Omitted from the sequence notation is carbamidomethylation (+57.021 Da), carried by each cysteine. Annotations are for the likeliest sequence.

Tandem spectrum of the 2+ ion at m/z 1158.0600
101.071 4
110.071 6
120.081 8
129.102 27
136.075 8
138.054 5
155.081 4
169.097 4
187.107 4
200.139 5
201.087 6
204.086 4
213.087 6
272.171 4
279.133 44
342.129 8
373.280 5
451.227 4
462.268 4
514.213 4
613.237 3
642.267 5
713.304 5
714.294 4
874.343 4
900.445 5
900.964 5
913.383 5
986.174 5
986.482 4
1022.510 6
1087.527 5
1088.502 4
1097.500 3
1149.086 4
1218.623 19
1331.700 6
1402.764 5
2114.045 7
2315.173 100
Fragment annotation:
  1218.623 y_12
  1331.700 y_13
  201.087 b_2
  1022.510 y_20(2+)
  373.280 y_3
  1402.764 y_14
  913.383 b_9
  714.294 b_7
  101.071 imm(Q)
  613.237 b_6
  1097.500 b_11
ID: AEAPDETAQALGSADDELSAKLL (prob. 0.90)
Intensity explained: 18%; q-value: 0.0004; Protein: EF-hand domain-containing protein D2 (Efhd2, Q9D8Y0); Protein positions: 38-60; Species: Mus musculus; Neutral mass: 2314.105 Da; Residues whose order the peaks leave open: A1-E2, P4-E6, A8-Q9, G12-A20, K21-L23

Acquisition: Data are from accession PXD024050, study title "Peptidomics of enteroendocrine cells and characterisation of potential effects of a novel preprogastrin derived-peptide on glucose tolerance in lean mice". In terms of species, the sample is from Mus musculus. FACS-sorted cells or tissue homogenised in 6 M guanidine HCl, 80% acetonitrile precipitation, HLB µElution SPE, reduction and alkylation; nano-flow LC-MS/MS on Q Exactive Plus, data-dependent acquisition, PEAKS identification. No protease was used to prepare these peptides.